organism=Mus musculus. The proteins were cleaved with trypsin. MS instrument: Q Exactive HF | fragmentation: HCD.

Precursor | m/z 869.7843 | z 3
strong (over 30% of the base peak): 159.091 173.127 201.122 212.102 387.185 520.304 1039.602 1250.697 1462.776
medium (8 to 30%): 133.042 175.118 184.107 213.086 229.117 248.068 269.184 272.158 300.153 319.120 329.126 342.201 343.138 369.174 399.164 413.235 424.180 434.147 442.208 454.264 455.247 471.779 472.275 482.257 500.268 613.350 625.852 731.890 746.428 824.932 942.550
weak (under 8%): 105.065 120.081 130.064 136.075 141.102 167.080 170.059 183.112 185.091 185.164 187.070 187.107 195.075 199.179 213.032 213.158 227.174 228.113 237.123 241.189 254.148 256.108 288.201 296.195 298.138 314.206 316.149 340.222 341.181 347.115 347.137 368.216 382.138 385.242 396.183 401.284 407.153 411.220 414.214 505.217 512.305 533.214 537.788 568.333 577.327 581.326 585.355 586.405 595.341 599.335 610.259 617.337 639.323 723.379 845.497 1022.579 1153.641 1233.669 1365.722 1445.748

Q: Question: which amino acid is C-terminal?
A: Arginine (R)

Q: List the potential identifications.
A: SLADLIVSC[Carbamidomethyl]WPDPNPPVC[Carbamidomethyl]K[Carbamidomethyl]ILR
How sure: 90%
Alternatives: -

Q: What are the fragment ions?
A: 133.042 is C(cam) immonium, 159.091 is W immonium, 173.127 is a2, 175.118 is y1, 183.112 is b2-H2O, 184.107 is int PN-CO, 185.091 is int PD-CO, 185.164 is int IV-CO, 187.070 is int AD, 187.107 is int VS, 199.179 is int LI-CO, 201.122 is b2, 212.102 is int PN, 213.086 is int PD, 213.158 is int IV, 227.174 is int LI, 229.117 is int DL, 248.068 is int SC[Carbamidomethyl], 254.148 is b3-H2O, 272.158 is b3, 288.201 is y2, 300.153 is int LAD, 319.120 is int C[Carbamidomethyl]W-CO, 329.126 is int VSC[Carbamidomethyl]-H2O, 342.201 is int DLI, 347.115 is int C[Carbamidomethyl]W, 347.137 is int VSC[Carbamidomethyl], 369.174 is b4-H2O, 387.185 is b4, 399.164 is int WPD, 401.284 is y3, 413.235 is int LADL, 424.180 is int PDPN, 434.147 is int SC[Carbamidomethyl]W, 471.779 is y7²⁺, 472.275 is a5, 482.257 is b5-H2O, 500.268 is b5, 520.304 is y8²⁺, 533.214 is int VSC[Carbamidomethyl]W, 577.327 is y9²⁺, 585.355 is a6, 586.405 is y4, 595.341 is b6-H2O, 613.350 is b6, 617.337 is y10-NH3²⁺, 625.852 is y10²⁺, 639.323 is int PPVC[Carbamidomethyl]K[Carbamidomethyl], 723.379 is y12-NH3²⁺, 731.890 is y12²⁺, 746.428 is y5, 824.932 is y13²⁺, 845.497 is y6, 942.550 is y7, 1022.579 is y8-NH3, 1039.602 is y8, 1153.641 is y9, 1233.669 is y10-NH3, 1250.697 is y10, 1365.722 is y11, 1445.748 is y12-NH3, 1462.776 is y12

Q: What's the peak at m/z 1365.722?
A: m/z 1365.722 is labelled y11, which refers to the last 11 residues (DPNPPVCKILR), charge 1+.

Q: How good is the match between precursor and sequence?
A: The error is -1.5 ppm relative to the theoretical m/z of 869.7856.